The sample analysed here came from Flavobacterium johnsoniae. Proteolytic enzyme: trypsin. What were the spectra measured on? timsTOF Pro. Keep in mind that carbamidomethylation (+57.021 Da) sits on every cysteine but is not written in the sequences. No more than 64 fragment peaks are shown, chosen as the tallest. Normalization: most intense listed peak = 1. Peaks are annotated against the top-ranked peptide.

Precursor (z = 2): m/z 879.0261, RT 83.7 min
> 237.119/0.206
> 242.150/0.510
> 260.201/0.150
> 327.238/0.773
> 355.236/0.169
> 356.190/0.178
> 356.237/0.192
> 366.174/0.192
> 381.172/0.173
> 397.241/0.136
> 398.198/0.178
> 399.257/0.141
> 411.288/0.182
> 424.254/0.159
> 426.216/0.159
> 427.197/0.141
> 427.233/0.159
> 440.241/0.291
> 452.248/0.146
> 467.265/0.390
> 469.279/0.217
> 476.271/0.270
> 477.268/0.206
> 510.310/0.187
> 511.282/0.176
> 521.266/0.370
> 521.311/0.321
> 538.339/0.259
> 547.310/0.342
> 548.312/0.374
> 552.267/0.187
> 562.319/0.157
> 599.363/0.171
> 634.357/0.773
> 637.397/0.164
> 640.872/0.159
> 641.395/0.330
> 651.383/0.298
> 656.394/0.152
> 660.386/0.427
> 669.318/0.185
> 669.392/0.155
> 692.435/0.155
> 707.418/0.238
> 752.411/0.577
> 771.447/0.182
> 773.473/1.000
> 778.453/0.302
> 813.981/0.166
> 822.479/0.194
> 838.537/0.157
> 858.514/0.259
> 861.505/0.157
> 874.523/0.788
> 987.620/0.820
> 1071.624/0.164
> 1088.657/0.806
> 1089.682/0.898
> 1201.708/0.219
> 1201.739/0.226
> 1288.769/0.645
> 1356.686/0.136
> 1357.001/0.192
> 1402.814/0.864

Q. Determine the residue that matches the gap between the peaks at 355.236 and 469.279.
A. The step is 114.043; asparagine (N) has residue mass 114.043 and matches it.

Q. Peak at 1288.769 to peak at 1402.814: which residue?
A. The residue mass of asparagine (N) is 114.043, which matches the gap of 114.045.

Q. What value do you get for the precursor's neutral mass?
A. Neutral mass = 2 × (m/z − 1.00728) = 1756.038 Da.

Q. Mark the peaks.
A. 242.150 = b(3) | 260.201 = y(2) | 327.238 = a(4) | 355.236 = b(4) | 356.190 = int(AGIN) | 399.257 = int(TLLA) | 452.248 = b(5)-17 | 469.279 = b(5) | 476.271 = y(4) | 547.310 = y(5) | 641.395 = a(7) | 651.383 = b(7)-18 | 660.386 = y(6) | 669.392 = b(7) | 773.473 = y(7) | 778.453 = y(15)-17^2 | 813.981 = y(16)-17^2 | 822.479 = y(16)^2 | 874.523 = y(8) | 987.620 = y(9) | 1071.624 = y(10)-17 | 1088.657 = y(10) | 1201.739 = y(11) | 1288.769 = y(12) | 1402.814 = y(13)

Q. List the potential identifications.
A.
1. LAGINSLTITLLAESLK | 99%

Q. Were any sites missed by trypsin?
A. None.

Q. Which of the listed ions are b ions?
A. b3, b4, b5 and b7.

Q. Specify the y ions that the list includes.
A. y2, y4, y5, y6, y7, y8, y9, y10, y11, y12, y13 and y16.

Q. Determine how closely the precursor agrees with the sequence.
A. Theory gives m/z 879.0246; the error is then +1.7 ppm.